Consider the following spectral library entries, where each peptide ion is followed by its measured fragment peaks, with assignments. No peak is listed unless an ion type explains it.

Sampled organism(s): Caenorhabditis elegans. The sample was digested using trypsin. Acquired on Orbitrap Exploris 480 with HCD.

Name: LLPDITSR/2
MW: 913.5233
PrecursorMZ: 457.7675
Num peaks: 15
175.118 7 y1
183.148 9 int LP-CO
185.091 7 int PD-CO
197.128 4 int IT-H2O
199.180 62 a2
211.143 4 int LP
213.085 16 int PD
215.139 5 int IT
227.175 16 b2
262.149 3 y2
344.683 100 y6++
363.197 12 y3
476.280 33 y4
591.307 37 y5
688.359 92 y6
Confidence in the match: very strong, 99%

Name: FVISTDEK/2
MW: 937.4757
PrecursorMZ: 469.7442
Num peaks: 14
120.080 100 imm(F)
129.102 16 y1-H2O
130.085 8 y1-NH3
147.113 15 y1
219.148 74 a2
247.142 22 b2
258.143 15 y2-H2O
276.154 14 y2
391.180 7 y3
433.154 6 int STDE
492.224 8 y4
579.257 34 y5
692.343 63 y6
791.409 9 y7
Confidence in the match: very strong, 99%

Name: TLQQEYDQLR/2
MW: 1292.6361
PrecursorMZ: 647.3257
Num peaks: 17
136.075 18 imm(Y)
158.092 8 y1-NH3
175.118 35 y1
187.143 100 a2
215.138 31 b2
288.201 8 y2
343.196 12 b3
416.258 21 y3
531.250 58 y8-H2O++
694.348 40 y5
823.387 45 y6
933.443 6 y7-H2O
934.428 18 y7-NH3
951.447 55 y7
1061.500 7 y8-H2O
1062.486 21 y8-NH3
1079.504 44 y8
Confidence in the match: very strong, 99%

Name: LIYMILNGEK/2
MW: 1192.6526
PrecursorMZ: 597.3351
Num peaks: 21
129.101 13 y1-H2O
130.086 3 y1-NH3
136.075 25 imm(Y)
147.112 6 y1
199.179 100 a2
227.174 33 b2
267.114 13 int YM-CO
295.109 11 int YM
333.176 8 y3
390.240 10 b3
408.192 8 int IYM
414.198 2 int LNGE
430.190 5 y4-NH3
447.217 16 y4
521.278 4 b4
543.276 3 y5-NH3
560.300 23 y5
673.386 35 y6
804.422 28 y7
967.486 82 y8
1080.569 8 y9
Confidence in the match: very strong, 99%

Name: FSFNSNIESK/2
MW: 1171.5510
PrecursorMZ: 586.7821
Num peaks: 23
120.080 100 imm(F)
129.102 24 y1-H2O
130.086 3 y1-NH3
147.112 6 y1
202.082 3 int NS
207.112 29 a2
216.135 1 y2-H2O
217.097 6 b2-H2O
234.144 8 y2
235.107 15 b2
262.119 2 int FN
345.176 4 y3-H2O
349.152 2 int SFN
363.186 7 y3
469.734 1 y8++
476.268 4 y4
590.314 4 y5
677.344 14 y6
774.362 6 y7-NH3
791.387 21 y7
921.431 3 y8-NH3
938.454 21 y8
1025.482 18 y9
Confidence in the match: very strong, 99%